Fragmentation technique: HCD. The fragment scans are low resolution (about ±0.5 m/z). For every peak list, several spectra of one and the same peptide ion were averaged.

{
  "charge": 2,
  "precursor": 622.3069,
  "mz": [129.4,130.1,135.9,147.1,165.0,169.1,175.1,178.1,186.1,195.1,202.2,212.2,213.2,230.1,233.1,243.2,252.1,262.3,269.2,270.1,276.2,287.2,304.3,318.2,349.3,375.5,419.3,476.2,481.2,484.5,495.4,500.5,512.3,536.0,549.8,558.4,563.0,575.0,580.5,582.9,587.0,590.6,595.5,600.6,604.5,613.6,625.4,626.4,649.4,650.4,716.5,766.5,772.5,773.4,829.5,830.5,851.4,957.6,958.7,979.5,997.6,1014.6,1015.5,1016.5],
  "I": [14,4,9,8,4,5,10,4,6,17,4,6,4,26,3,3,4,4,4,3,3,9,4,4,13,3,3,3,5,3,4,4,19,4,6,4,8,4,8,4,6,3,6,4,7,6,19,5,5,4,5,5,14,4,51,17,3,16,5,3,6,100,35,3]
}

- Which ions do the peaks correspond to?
  175.1: y1 | 262.3: y2 | 349.3: y3 | 512.3: y4 | 625.4: y5 | 772.5: y6 | 829.5: y7 | 957.6: y8 | 1014.6: y9 | 230.1: b2 | 287.2: b3 | 495.4: y4-NH3 | 997.6: y9-NH3 | 212.2: b2-H2O | 269.2: b3-H2O | 202.2: a2 | 626.4: y5 13C | 773.4: y6 13C | 830.5: y7 13C | 958.7: y8 13C | 1015.5: y9 13C

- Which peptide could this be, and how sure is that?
  TQGQGFLYSSR
Probability: 99%